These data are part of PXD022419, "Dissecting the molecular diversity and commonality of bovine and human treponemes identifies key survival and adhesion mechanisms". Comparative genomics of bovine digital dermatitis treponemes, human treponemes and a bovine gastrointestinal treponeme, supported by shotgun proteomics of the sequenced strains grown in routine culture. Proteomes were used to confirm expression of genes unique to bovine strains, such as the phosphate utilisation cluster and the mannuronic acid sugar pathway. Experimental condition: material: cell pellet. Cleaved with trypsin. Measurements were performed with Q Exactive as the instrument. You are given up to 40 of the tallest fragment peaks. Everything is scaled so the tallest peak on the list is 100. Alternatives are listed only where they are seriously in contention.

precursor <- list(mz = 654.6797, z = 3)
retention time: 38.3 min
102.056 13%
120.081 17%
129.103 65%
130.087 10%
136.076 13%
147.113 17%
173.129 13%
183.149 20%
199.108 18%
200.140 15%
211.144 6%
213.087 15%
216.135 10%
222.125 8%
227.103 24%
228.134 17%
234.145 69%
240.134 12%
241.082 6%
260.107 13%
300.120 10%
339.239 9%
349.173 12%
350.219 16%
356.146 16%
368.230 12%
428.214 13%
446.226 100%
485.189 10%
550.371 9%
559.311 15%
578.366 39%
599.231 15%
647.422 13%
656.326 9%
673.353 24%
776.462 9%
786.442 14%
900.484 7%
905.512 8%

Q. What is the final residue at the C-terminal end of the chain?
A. Lysine, i.e. K.

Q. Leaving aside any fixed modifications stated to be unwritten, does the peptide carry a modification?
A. Yes, the peptide bears cyclisation to pyroglutamate on the N-terminus.

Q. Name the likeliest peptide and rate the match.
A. [Gln->pyro-Glu]-QKKPIPEEENLNLPDSK (very high, 99%)

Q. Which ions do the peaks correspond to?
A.
imm E 102.056
y1-H2O 129.103
y1-NH3 130.087
y1 147.113
internal PI-CO 183.149
internal PE-CO 199.108
internal NL-CO 200.140
internal PI 211.144
internal PD 213.087
y2-H2O 216.135
b2-H2O 222.125
internal PE 227.103
internal NL 228.134
y2 234.145
b2 240.134
internal PDS 300.120
internal KPI 339.239
y3 349.173
b3-H2O 350.219
internal PEE 356.146
b3 368.230
y4-H2O 428.214
y4 446.226
internal PEEE 485.189
a5 550.371
y5 559.311
b5 578.366
internal PEEEN 599.231
y6-NH3 656.326
y6 673.353
y7 786.442
y8 900.484